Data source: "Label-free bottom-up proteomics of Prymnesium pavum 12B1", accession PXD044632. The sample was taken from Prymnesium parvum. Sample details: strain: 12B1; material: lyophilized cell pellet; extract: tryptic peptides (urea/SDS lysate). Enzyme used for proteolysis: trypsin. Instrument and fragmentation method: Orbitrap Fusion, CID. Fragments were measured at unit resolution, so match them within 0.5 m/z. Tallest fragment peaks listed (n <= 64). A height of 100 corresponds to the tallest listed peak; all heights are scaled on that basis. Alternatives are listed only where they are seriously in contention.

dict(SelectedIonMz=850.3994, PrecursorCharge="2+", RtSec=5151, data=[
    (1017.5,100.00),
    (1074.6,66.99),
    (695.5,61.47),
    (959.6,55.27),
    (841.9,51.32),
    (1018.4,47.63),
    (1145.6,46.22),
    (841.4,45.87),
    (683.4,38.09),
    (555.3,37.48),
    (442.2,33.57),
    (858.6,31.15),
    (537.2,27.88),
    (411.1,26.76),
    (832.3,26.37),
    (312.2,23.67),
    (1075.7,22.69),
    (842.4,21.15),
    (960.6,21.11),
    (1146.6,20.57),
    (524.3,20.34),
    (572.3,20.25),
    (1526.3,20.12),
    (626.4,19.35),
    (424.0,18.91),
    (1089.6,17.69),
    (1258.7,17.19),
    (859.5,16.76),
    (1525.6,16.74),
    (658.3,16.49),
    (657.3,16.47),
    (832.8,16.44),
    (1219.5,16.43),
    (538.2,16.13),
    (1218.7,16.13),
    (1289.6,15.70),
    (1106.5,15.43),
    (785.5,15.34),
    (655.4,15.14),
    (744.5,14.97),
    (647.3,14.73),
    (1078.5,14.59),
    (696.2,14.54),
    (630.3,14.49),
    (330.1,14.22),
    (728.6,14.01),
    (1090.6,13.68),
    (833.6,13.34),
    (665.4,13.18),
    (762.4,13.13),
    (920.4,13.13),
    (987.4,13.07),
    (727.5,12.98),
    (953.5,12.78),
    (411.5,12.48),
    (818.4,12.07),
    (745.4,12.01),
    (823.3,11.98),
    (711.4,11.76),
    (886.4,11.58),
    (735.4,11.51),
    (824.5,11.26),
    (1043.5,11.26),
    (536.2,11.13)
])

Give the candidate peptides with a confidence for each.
{"(-17.03)-QNSELADTYGNLVHR": 0.99}

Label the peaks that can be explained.
312.2: y2+, 411.1: y3+, 442.2: b4+, 524.3: y4+, 537.2: b5-H2O+, 555.3: b5+, 626.4: b6+, 695.5: y6+, 841.4: parent-H2O++, 858.6: y7+, 859.5: y7+ 13C, 959.6: y8+, 960.6: y8+ 13C, 987.4: b9-H2O+, 1074.6: y9+, 1075.7: y9+ 13C, 1145.6: y10+, 1146.6: y10+ 13C, 1258.7: y11+, 1289.6: b12+, 1525.6: b14+

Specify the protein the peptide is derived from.
Nucleoside diphosphate kinase, mitochondrial (AB1Y20_022949, A0AB34JCN9), residues 556 to 570.